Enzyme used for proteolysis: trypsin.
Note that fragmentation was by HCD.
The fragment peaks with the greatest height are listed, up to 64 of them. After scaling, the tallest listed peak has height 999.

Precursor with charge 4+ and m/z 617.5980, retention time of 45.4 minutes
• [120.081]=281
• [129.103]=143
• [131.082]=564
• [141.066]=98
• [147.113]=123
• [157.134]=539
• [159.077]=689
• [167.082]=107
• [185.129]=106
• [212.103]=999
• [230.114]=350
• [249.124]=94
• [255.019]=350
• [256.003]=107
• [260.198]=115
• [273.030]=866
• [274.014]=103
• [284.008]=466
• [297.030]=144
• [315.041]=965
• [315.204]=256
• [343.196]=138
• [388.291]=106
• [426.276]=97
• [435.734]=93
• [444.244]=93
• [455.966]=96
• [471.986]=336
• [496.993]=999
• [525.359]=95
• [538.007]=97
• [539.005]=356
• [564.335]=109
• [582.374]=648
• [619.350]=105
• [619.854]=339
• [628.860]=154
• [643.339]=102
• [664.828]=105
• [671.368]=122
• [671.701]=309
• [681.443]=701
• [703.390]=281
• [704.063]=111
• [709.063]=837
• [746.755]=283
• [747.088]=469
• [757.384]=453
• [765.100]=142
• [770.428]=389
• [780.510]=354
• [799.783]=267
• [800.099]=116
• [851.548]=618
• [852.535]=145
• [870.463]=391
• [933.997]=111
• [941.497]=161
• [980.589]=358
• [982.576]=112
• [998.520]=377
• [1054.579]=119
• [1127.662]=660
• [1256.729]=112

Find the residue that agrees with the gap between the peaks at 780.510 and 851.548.
A difference of 71.038 is observed; it matches alanine (A), residue mass 71.037.

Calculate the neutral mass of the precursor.
Multiplying (m/z − 1.00728) by 4 gives a neutral mass of 2466.363 Da.

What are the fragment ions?
imm F = 120.081; y1-H2O+ = 129.103; a2+ = 131.082; b2-H2O+ = 141.066; y1+ = 147.113; AI-CO internal = 157.134; b2+ = 159.077; AI internal = 185.129; b3-H2O+ = 212.103; b3+ = 230.114; y2+ = 260.198; a4+ = 315.204; b4+ = 343.196; y3+ = 388.291; y8++ = 426.276; y10++ = 564.335; y5+ = 582.374; y11-H2O++ = 619.350; y11-NH3++ = 619.854; y17+++ = 671.368; y6+ = 681.443; y18+++ = 709.063; y19+++ = 746.755; y19+++ 13C = 747.088; y20+++ = 770.428; y7+ = 780.510; y8+ = 851.548; y9+ = 980.589; y18-NH3++ = 1054.579; y10+ = 1127.662

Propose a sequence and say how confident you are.
ASAILNRMQNIQFEAVVGHKIK [very strong]

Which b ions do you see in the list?
b2, b3 and b4.

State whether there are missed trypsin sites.
Missed cleavage count: 2; located after R7 and K20.

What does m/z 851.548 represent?
At m/z 851.548: y8+, corresponding to the last 8 residues (AVVGHKIK), charge 1+.